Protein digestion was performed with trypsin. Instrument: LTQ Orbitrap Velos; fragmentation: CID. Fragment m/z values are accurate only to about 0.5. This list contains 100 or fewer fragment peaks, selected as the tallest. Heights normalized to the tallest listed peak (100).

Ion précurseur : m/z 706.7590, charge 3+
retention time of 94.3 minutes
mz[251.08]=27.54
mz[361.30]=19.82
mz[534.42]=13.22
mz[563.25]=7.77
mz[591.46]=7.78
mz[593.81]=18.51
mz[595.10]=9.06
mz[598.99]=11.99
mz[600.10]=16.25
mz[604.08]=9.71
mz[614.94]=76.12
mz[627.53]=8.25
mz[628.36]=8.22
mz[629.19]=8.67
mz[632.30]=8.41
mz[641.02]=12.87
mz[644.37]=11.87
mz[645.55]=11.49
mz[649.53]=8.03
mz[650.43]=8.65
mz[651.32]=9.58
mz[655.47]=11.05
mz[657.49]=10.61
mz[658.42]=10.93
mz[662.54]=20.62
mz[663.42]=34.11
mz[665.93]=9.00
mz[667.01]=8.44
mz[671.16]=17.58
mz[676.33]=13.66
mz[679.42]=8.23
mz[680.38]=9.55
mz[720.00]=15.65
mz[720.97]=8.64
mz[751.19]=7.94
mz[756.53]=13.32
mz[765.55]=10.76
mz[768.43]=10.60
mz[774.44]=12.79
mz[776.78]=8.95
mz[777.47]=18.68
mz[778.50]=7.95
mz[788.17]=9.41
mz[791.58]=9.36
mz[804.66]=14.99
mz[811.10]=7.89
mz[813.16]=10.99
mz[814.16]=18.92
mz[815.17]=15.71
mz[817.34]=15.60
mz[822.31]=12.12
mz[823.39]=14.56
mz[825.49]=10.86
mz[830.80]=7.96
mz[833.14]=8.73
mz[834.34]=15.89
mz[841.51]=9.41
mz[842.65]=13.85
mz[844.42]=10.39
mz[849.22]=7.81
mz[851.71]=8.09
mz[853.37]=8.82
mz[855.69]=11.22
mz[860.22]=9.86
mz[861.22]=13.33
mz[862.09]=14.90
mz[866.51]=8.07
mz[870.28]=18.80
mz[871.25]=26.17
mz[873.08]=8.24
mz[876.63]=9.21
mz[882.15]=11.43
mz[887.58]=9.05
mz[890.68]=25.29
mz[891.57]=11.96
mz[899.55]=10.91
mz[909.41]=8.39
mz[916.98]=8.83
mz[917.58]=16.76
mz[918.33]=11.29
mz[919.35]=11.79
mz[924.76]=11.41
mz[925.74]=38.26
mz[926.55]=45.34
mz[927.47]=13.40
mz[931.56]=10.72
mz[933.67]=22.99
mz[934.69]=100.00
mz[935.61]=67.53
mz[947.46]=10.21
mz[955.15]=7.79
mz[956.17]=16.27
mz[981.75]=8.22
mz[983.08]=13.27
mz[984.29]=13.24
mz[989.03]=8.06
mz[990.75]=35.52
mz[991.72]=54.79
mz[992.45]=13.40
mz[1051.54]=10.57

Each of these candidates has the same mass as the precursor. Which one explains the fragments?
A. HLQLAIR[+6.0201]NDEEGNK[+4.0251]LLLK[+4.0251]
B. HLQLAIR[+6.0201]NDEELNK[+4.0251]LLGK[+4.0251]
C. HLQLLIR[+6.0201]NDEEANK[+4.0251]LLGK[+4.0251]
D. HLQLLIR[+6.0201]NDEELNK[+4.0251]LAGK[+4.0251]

Best fit: B

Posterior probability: 99%
Identified fragments: 251.08 = b2+; 534.42 = b9++; 563.25 = b5+; 598.99 = b10++; 641.02 = y11++; 658.42 = b6-H2O+; 663.42 = b11++; 676.33 = b6+; 680.38 = y6+; 720.00 = b12++; 814.16 = y14++; 899.55 = b15++; 925.74 = y16-H2O++; 934.69 = y16++; 956.17 = b16++; 1051.54 = y9+